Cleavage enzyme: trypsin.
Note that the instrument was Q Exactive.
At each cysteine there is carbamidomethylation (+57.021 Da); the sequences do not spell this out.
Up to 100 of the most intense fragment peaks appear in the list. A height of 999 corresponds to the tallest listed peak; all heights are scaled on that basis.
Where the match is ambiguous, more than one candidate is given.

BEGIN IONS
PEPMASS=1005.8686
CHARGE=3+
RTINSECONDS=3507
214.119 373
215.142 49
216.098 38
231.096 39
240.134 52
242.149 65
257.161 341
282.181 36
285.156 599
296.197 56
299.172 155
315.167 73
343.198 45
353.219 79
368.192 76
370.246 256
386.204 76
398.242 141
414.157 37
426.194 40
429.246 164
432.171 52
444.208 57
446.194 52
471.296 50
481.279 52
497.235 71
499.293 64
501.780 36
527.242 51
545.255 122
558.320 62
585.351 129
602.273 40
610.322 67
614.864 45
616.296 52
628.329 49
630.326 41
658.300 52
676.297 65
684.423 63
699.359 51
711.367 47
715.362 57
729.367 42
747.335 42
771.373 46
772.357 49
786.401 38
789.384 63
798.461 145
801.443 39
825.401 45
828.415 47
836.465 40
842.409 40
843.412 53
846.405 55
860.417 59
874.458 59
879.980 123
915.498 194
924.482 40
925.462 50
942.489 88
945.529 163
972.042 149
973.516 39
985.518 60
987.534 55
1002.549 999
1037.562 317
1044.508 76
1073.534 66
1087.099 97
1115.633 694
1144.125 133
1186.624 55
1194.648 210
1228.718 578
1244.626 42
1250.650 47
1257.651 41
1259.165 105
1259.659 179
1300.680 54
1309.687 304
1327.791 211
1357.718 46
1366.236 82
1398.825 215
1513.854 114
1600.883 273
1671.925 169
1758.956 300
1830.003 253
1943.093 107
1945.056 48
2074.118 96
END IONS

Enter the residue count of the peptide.
30 residues long.

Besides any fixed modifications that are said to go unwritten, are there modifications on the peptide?
No modification to report.

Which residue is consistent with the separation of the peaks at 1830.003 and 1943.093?
That is a gap of 113.090, so it matches leucine or isoleucine (L/I) (residue mass 113.084).

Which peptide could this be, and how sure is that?
#1 GVGAITETNVMLASASDAVIIGFNVRPQGK 0.99

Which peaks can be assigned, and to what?
214.119 b3+, 215.142 int(IT), 216.098 int(TN), 231.096 int(TE), 242.149 int(GAI), 257.161 a4+, 285.156 b4+, 315.167 y3-NH3+, 343.198 int(GAIT), 370.246 a5+, 398.242 b5+, 429.246 y4+, 444.208 int(ETNV), 471.296 a6+, 481.279 b6-H2O+, 499.293 b6+, 501.780 y9++, 558.320 y10++, 585.351 y5+, 610.322 b7-H2O+, 614.864 y11++, 628.329 b7+, 684.423 y6+, 711.367 b8-H2O+, 798.461 y7+, 836.465 y16++, 879.980 y17++, 915.498 y18++, 924.482 b10-H2O+, 925.462 b10-NH3+, 942.489 b10+, 945.529 y8+, 972.042 y19++, 985.518 y9-NH3+, 1002.549 y9+, 1037.562 y20++, 1073.534 b11+, 1087.099 y21++, 1115.633 y10+, 1144.125 y22++, 1186.624 b12+, 1194.648 y23++, 1228.718 y11+, 1250.650 y24-NH3++, 1257.651 b13+, 1259.165 y24++, 1259.659 y24++ iso1, 1300.680 y25-H2O++, 1309.687 y25++, 1327.791 y12+, 1357.718 y26-NH3++, 1366.236 y26++, 1398.825 y13+, 1513.854 y14+, 1600.883 y15+, 1671.925 y16+, 1758.956 y17+, 1830.003 y18+, 1943.093 y19+, 2074.118 y20+

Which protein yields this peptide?
Translation initiation factor IF-2 (infB, Q0RDS4), residues 856 to 885.

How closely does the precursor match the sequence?
With a calculated m/z of 1005.8692, the error comes to -0.6 ppm.

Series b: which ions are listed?
b3, b4, b5, b6, b7, b10, b11, b12 and b13.

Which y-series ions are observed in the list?
y4, y5, y6, y7, y8, y9, y10, y11, y12, y13, y14, y15, y16, y17, y18, y19, y20, y21, y22, y23, y24, y25 and y26.